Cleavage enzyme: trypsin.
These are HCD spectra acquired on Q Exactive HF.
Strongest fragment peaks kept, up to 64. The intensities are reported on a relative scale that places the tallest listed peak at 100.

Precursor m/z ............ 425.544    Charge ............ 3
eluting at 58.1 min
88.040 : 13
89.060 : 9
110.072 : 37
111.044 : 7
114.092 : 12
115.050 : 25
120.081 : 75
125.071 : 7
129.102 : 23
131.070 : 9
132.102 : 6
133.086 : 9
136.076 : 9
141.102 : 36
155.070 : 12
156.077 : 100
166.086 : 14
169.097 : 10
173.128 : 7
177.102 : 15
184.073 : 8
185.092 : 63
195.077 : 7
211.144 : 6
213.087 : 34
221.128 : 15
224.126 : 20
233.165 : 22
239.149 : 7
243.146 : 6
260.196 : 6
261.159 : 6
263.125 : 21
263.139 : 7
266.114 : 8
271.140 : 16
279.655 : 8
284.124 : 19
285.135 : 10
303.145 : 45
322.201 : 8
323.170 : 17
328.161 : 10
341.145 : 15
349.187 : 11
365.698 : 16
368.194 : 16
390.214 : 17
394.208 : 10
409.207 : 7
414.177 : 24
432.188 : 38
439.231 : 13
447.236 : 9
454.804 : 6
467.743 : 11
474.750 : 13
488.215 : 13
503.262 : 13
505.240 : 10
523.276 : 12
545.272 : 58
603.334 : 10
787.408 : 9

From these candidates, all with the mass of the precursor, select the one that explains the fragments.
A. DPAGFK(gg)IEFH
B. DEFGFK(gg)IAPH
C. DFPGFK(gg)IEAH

Answer A: DPAGFK(gg)IEFH.

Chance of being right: 99%
Peaks accounted for: {"88.04": "a1", "110.07": "immonium H", "120.08": "immonium F", "141.10": "internal PA-CO", "156.08": "y1", "169.10": "internal PA", "185.09": "a2", "195.08": "b2-H2O", "213.09": "b2", "266.11": "b3-H2O", "284.12": "b3", "285.14": "y2-H2O", "303.15": "y2", "341.15": "b4", "390.21": "internal FK(gg)", "394.21": "y5²⁺", "414.18": "y3-H2O", "432.19": "y3", "447.24": "internal GFK(gg)", "467.74": "y6²⁺", "488.22": "b5", "545.27": "y4", "787.41": "y5"}